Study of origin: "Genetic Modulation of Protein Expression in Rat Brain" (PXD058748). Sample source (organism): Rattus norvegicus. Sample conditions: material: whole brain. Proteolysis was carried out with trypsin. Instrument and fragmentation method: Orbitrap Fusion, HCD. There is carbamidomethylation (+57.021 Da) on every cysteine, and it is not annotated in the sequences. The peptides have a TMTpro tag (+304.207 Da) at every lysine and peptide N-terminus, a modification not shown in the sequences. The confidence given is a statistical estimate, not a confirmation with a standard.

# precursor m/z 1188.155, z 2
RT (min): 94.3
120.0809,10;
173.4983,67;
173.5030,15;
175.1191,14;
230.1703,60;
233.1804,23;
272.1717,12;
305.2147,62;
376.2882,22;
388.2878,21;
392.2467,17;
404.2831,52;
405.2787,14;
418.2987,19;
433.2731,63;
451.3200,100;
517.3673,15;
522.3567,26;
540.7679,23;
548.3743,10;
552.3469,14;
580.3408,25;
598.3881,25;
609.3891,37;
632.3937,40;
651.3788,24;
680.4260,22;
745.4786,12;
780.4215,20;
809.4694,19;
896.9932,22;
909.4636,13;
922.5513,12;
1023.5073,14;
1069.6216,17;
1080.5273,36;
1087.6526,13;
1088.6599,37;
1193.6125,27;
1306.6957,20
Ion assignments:
y1: 451.3200
b1: 433.2731
intact tag: 305.2147
y3: 609.3891
b7: 1080.5273
b8: 1193.6125
y2: 522.3567
b2: 580.3408
b3: 651.3788
y4: 680.4260
b9: 1306.6957
b4: 780.4215
y5: 809.4694
y7: 1069.6216
a1: 405.2787
b6: 1023.5073
a2: 552.3469
b5: 909.4636
y6: 922.5513
imm(F): 120.0809
Candidates, best first:
  QFAEENGLLFLEASAK, 99%
PTMs: only the fixed ones
Elemental formula: C96[13C]14H173N21[15N]4O32
Calculated mass: 2374.3030 Da
Bond coverage: 15 of 15
Measured neutral mass: 2374.295 Da
Residues whose order the peaks leave open: none